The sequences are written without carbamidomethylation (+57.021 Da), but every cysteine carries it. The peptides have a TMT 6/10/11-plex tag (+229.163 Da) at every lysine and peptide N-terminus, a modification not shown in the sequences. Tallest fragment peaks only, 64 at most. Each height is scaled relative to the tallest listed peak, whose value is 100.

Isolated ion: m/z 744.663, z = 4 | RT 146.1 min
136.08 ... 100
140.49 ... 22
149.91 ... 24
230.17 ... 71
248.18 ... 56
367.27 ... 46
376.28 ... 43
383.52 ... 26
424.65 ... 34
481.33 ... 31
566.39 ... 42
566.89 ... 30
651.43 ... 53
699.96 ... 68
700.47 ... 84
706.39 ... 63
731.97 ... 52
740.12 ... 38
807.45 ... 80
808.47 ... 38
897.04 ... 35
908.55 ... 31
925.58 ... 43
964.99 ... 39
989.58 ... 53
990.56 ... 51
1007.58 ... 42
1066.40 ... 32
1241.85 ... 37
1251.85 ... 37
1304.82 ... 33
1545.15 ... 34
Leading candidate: M(+15.99)TLDTLSIYETPSM(+15.99)GLLDKK, very likely
Elemental formula: C123[13C]12H226N25[15N]3O41S2; Share of listed intensity explained: 43%; Cleavages seen: 8 of 19; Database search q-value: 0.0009; Species: Mus musculus
Assignments: 136.08 -> immonium Y, 807.45 -> b(5), 706.39 -> b(4), 989.58 -> b(7)-H2O, 731.97 -> y(9)++, 367.27 -> y(2)++, 376.28 -> y(1), 566.39 -> y(6)++, 1007.58 -> b(7), 808.47 -> b(5) isotope, 740.12 -> precursor-H2O++++, 481.33 -> y(4)++

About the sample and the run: The sample was obtained from Mus musculus. Sample details: strain: FVB; material: embryo lysate; time: embryonic day 11.5; extract: 4xS1m aptamer RNA pulldown, RNase A eluate. Protease used: trypsin. The instrument in this experiment was LTQ Orbitrap Elite; ions were fragmented by HCD. The fragment scans are low resolution (about ±0.5 m/z).